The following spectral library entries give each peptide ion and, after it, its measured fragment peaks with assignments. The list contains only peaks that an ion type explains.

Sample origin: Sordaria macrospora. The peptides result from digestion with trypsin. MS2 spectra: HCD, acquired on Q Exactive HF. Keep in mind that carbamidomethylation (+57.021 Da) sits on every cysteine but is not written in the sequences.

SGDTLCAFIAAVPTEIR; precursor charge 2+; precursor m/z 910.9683
175.120 / 26 "y1"
260.088 / 12 "b3"
288.203 / 33 "y2"
343.126 / 24 "b4-H2O"
361.135 / 8 "b4"
379.143 / 13 "int(CAF)"
456.209 / 9 "b5-H2O"
598.325 / 12 "y5-NH3"
615.350 / 98 "y5"
687.278 / 7 "b7-H2O"
714.413 / 27 "y6"
785.453 / 46 "y7"
834.347 / 7 "b8-H2O"
856.490 / 100 "y8"
969.574 / 67 "y9"
1116.641 / 67 "y10"
1187.686 / 51 "y11"
1347.700 / 56 "y12"
Reliability: 99%

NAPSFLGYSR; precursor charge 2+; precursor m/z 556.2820
86.097 / 60 "immonium L/I"
87.056 / 11 "a1"
120.081 / 44 "immonium F"
136.076 / 8 "immonium Y"
143.119 / 5 "int(LG-CO)"
157.097 / 29 "int(PS-CO)"
158.093 / 100 "a2"
167.082 / 21 "int(PS-H2O)"
171.114 / 6 "int(LG)"
175.120 / 21 "y1"
185.092 / 38 "int(PS)"
186.088 / 30 "b2"
245.125 / 8 "y2-NH3"
283.141 / 6 "b3"
314.149 / 23 "int(PSF-H2O)"
332.163 / 27 "int(PSF)"
425.219 / 4 "y3"
445.245 / 5 "int(PSFL)"
465.212 / 5 "y4-NH3"
482.238 / 81 "y4"
595.320 / 52 "y5"
742.391 / 52 "y6"
829.427 / 73 "y7"
926.474 / 86 "y8"
Reliability: 99%